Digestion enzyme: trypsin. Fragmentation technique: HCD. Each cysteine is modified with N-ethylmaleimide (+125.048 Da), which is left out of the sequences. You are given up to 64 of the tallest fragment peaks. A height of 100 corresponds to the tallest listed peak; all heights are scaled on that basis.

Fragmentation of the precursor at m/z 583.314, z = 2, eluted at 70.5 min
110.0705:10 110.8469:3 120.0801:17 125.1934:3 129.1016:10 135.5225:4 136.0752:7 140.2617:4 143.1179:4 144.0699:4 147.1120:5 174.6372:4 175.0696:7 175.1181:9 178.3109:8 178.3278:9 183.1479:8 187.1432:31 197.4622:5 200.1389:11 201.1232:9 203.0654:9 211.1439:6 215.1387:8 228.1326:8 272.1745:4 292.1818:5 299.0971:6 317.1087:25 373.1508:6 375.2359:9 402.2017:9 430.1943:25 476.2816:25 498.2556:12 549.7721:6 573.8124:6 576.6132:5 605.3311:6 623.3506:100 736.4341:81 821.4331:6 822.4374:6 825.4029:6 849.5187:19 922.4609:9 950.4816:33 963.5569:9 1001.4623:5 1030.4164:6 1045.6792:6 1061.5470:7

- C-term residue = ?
  R, that is, arginine.

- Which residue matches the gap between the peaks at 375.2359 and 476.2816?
  The separation is 101.0457, consistent with threonine (T) at residue mass 101.0477.

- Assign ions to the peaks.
  120.08 -> immonium F, 175.07 -> a2, 175.12 -> y1, 200.14 -> int. NL-CO, 201.12 -> int. SI, 203.07 -> b2, 228.13 -> int. NL, 299.10 -> b3-H2O, 317.11 -> b3, 375.24 -> y3, 430.19 -> b4, 476.28 -> y4, 623.35 -> y5, 736.43 -> y6, 849.52 -> y7, 963.56 -> y8

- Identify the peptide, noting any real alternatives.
  DSNLLFTSIR 99%

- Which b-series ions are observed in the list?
  b2, b3 and b4.

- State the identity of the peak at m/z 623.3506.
  Ion: y5. m/z: 623.3506. Corresponds to the last 5 residues (FTSIR), charge 1+.

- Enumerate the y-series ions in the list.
  y1, y3, y4, y5, y6, y7 and y8.